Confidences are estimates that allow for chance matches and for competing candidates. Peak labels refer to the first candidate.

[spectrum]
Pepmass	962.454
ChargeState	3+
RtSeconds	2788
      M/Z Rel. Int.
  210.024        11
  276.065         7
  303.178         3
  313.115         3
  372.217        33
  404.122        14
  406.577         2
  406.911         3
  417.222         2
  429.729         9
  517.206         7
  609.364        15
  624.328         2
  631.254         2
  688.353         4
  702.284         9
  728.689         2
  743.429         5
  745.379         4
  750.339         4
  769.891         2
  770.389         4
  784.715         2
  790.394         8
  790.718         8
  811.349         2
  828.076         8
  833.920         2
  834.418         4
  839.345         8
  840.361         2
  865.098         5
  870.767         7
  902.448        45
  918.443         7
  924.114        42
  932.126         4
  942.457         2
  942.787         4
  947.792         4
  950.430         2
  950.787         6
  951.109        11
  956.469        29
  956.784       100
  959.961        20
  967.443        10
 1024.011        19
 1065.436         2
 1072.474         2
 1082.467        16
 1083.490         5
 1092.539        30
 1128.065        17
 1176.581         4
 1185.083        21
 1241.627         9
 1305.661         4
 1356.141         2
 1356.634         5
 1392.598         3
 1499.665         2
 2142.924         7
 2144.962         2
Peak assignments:
303.18 → y2 +QR
417.22 → y3 +N
743.43 → y6 +AVR
372.22 → y6^2
429.73 → y7^2 +D
624.33 → y10^2 +FLE
688.35 → y11^2 +Q
769.89 → y12^2 +Y
833.92 → y13^2 +Q
902.45 → y14^2 +H
959.96 → y15^2 +D
1024.01 → y16^2 +K
1092.54 → y17^2 +H
1128.07 → y18^2 +A
1185.08 → y19^2 +N
1241.63 → y20^2 +L
1305.66 → y21^2 +Q
870.77 → y21^3
924.11 → y22^3 +C(+57.02)
276.07 → b2 +DC(+57.02)
404.12 → b3 +Q
517.21 → b4 +L
631.25 → b5 +N
702.28 → b6 +A
839.35 → b7 +H
967.44 → b8 +K
1082.47 → b9 +D
2142.92 → b17
1356.14 → b22^2
1176.58 → y19-NH3^2
950.43 → b8-NH3
1065.44 → b9-NH3
811.35 → b13-NH3^2
956.47 → precursor-H2O^3
956.78 → precursor-NH3^3
770.39 → y12^2 iso1
1356.63 → b22^2 iso1
Peptide: DC(+57.02)QLNAHKDHQYQFLEDAVRNQR
Reliability: near certain, 99%
Competing matches: nothing close
PTMs: carbamidomethylation on C2; Theoretical neutral mass: 2884.3423 Da; Explained intensity: 79%; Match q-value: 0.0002; Protein: Transcription intermediary factor 1-beta (TRIM28, Q13263); Residues: 231-253; Species: Homo sapiens; Precursor neutral mass: 2884.340 Da; Stretches of unproven order: F14-E16, A18-R20

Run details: Material from Homo sapiens was analysed. Recorded for this sample: strain: HEK293T; material: cells; genotype: FLAG-KAP1 overexpression. Peptides were generated by digestion with trypsin. Data were collected with HCD fragmentation on Q Exactive.